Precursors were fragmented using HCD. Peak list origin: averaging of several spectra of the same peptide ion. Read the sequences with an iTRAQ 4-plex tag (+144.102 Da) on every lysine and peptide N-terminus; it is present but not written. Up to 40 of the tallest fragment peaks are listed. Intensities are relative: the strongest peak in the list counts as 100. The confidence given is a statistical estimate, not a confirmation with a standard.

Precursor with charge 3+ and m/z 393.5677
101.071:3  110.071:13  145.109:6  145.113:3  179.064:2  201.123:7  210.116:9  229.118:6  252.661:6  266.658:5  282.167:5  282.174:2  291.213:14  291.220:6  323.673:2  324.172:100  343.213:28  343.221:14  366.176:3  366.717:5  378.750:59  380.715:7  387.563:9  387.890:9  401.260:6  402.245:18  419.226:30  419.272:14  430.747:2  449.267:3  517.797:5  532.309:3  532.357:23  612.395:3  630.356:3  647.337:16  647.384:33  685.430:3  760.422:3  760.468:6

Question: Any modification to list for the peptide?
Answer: No.

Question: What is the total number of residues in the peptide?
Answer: 7 residues long.

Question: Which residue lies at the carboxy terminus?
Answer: K, lysine.

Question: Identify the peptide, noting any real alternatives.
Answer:
* HHLDLQK | 0.99

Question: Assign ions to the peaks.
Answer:
* 101.071 = immonium Q
* 110.071 = immonium H
* 145.109 = tag ion
* 201.123 = internal LD-CO
* 210.116 = b2++
* 229.118 = internal LD
* 266.658 = b3++
* 282.167 = b1
* 291.213 = y1
* 324.172 = b4++
* 366.176 = internal HLD
* 380.715 = b5++
* 387.563 = parent-H2O+++
* 387.890 = parent-NH3+++
* 401.260 = y2-H2O
* 402.245 = y2-NH3
* 419.226 = b2
* 419.272 = y2
* 449.267 = y6++
* 532.309 = b3
* 532.357 = y3
* 630.356 = y4-NH3
* 647.337 = b4
* 647.384 = y4
* 760.422 = b5
* 760.468 = y5

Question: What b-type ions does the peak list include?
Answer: b1, b2, b3, b4 and b5.

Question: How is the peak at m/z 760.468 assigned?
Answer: Peak at m/z 760.468, assigned y5: the last 5 residues (LDLQK), charge 1+.

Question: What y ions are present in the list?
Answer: y1, y2, y3, y4, y5 and y6.